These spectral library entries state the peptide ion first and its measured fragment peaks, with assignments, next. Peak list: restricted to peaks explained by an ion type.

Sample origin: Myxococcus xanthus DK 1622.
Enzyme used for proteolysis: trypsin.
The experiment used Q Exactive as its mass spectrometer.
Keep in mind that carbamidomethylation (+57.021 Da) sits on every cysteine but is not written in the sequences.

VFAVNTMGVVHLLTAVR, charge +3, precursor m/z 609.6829
219.149|1.00 "a2+"
247.144|0.76 "b2+"
1064.657|0.51 "y10+"
809.499|0.48 "y7+"
318.181|0.45 "b3+"
908.567|0.43 "y8+"
705.897|0.30 "y13++"
672.440|0.25 "y6+"
143.118|0.20 "internal AV-CO"
559.356|0.19 "y5+"
175.119|0.19 "y1+"
1195.698|0.19 "y11+"
446.271|0.16 "y4+"
171.113|0.16 "internal AV"
648.875|0.15 "y12++"
216.098|0.15 "internal NT"
598.352|0.14 "y11++"
755.435|0.12 "y14++"
532.833|0.12 "y10++"
790.951|0.11 "y15++"
1007.642|0.10 "y9+"
405.253|0.09 "y7++"
1296.757|0.09 "y12+"
386.204|0.08 "internal AVNT"
188.103|0.07 "internal NT-CO"
285.158|0.07 "internal AVN"
404.159|0.07 "internal NTMG"
315.165|0.07 "internal VNT"
214.118|0.06 "internal VN"
345.224|0.06 "y3+"
454.788|0.05 "y8++"
198.088|0.05 "internal NT-H2O"
696.891|0.05 "y13-H2O++"
288.138|0.04 "internal MGV"
290.117|0.04 "internal TMG"
782.442|0.04 "y15-NH3++"
297.156|0.04 "internal VNT-H2O"
746.926|0.03 "y14-NH3++"
158.092|0.02 "y1-NH3+"
389.185|0.02 "internal TMGV"
Posterior probability: 99%

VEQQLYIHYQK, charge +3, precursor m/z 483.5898
110.072|1.00 "H immonium"
201.123|0.33 "a2+"
129.102|0.31 "y1-H2O+"
147.113|0.23 "y1+"
136.076|0.21 "Y immonium"
575.294|0.18 "y4+"
130.086|0.17 "y1-NH3+"
102.055|0.14 "E immonium"
101.072|0.14 "Q immonium"
229.118|0.14 "b2+"
438.233|0.13 "y3+"
602.314|0.11 "y9-NH3++"
851.441|0.10 "y6+"
688.376|0.10 "y5+"
258.145|0.09 "y2-NH3+"
964.517|0.08 "y7+"
414.214|0.07 "internal YIH"
275.171|0.05 "y2+"
Posterior probability: 99%

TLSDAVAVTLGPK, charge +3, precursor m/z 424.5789
301.187|1.00 "y3+"
187.144|0.98 "a2+"
515.319|0.98 "y5+"
685.425|0.82 "y7+"
614.388|0.59 "y6+"
244.166|0.54 "y2+"
143.118|0.49 "internal AV-CO"
414.271|0.44 "y4+"
215.139|0.37 "b2+"
274.103|0.36 "internal SDA"
470.224|0.32 "b5-H2O+"
129.102|0.28 "y1-H2O+"
171.113|0.23 "internal AV"
203.066|0.21 "internal SD"
147.113|0.21 "y1+"
488.236|0.21 "b5+"
155.082|0.17 "internal GP"
226.155|0.17 "y2-H2O+"
201.124|0.14 "internal LS"
272.160|0.12 "internal AVT"
399.186|0.12 "b4-H2O+"
130.087|0.12 "y1-NH3+"
127.087|0.11 "internal GP-CO"
417.197|0.11 "b4+"
254.150|0.11 "internal AVT-H2O"
173.129|0.09 "internal LS-CO"
569.291|0.09 "b6-H2O+"
460.241|0.09 "a5+"
197.128|0.07 "b2-H2O+"
667.408|0.06 "y7-H2O+"
316.151|0.06 "internal LSD"
387.187|0.06 "internal LSDA"
Posterior probability: 99%

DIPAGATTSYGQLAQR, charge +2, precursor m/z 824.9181
1124.573|1.00 "y10+"
297.155|0.97 "internal PAGA"
710.863|0.94 "y14++"
169.097|0.87 "internal PA"
922.474|0.82 "y8+"
1023.532|0.70 "y9+"
1252.628|0.69 "y12+"
201.123|0.64 "a2+"
672.383|0.62 "y6+"
141.102|0.62 "internal PA-CO"
226.119|0.55 "internal PAG"
835.440|0.51 "y7+"
175.119|0.44 "y1+"
702.355|0.36 "y14-NH3++"
136.075|0.30 "Y immonium"
1323.671|0.19 "y13+"
303.178|0.18 "y2+"
229.118|0.18 "b2+"
701.859|0.15 "y14-H2O++"
398.205|0.14 "internal PAGAT"
1195.620|0.14 "y11+"
326.172|0.12 "b3+"
374.216|0.10 "y3+"
Posterior probability: 99%

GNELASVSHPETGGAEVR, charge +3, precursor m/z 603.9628
915.453|1.00 "y9+"
895.427|0.63 "b9+"
172.072|0.49 "b2+"
698.845|0.46 "y14++"
301.115|0.33 "b3+"
663.326|0.28 "y13++"
284.088|0.26 "b3-NH3+"
274.188|0.24 "y2+"
155.045|0.24 "b2-NH3+"
755.388|0.19 "y15++"
877.417|0.18 "b9-H2O+"
225.099|0.17 "internal SH"
175.119|0.17 "y1+"
689.357|0.15 "y7+"
570.276|0.13 "y11++"
526.759|0.11 "y10++"
159.077|0.10 "internal AS"
458.231|0.09 "y9++"
1139.539|0.08 "y11+"
411.198|0.07 "internal SVSH"
1052.506|0.07 "y10+"
517.753|0.07 "y10-H2O++"
619.810|0.07 "y12++"
689.836|0.07 "y14-H2O++"
397.171|0.06 "b4-NH3+"
818.396|0.06 "y8+"
819.909|0.06 "y16++"
588.311|0.05 "y6+"
244.093|0.04 "internal NE"
Posterior probability: 99%